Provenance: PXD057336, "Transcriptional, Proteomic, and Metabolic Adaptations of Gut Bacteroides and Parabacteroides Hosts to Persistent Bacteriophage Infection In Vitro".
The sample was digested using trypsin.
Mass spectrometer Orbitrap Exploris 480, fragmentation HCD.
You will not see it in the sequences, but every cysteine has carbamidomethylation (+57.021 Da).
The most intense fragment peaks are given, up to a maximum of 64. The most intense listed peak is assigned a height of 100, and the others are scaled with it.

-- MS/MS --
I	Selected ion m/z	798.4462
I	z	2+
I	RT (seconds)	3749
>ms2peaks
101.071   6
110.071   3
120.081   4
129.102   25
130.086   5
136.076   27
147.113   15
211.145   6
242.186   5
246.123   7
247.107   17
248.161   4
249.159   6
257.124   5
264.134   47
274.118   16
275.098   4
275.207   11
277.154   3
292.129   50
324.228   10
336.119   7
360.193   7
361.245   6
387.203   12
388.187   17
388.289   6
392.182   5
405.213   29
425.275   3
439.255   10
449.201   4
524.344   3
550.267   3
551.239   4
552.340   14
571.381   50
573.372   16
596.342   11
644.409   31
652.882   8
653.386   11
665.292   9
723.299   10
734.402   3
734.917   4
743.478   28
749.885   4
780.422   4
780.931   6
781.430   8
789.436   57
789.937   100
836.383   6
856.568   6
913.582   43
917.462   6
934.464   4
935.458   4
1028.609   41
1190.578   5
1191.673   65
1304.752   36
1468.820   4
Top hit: QYIYDGLVAGQIKK
Probability: 99%
Chemical formula: C74H118N18O21
Theoretical neutral mass: 1594.8719 Da
Error: +3.7 ppm
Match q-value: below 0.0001
Precursor neutral mass: 1594.878 Da
Marked peaks:
147.113 y1+
275.207 y2+
388.289 y3+
573.372 y5+
644.409 y6+
743.478 y7+
856.568 y8+
913.582 y9+
1028.609 y10+
1191.673 y11+
596.342 y11++
1304.752 y12+
652.882 y12++
292.129 b2+
405.213 b3+
129.102 y1-H2O+
130.086 y1-NH3+
274.118 b2-H2O+
387.203 b3-H2O+
388.187 b3-NH3+
550.267 b4-H2O+
665.292 b5-H2O+
723.299 b6-NH3+
836.383 b7-NH3+
934.464 b8-H2O+
935.458 b8-NH3+
1190.578 b11-H2O+
101.071 a1+
264.134 a2+
789.436 p-H2O++
789.937 p-NH3++
242.186 IK internal
249.159 YI-CO internal
257.124 AGQ internal
277.154 YI internal
336.119 YDG internal
392.182 IYD internal
449.201 IYDG internal
136.076 immonium Y
653.386 y12++ M+1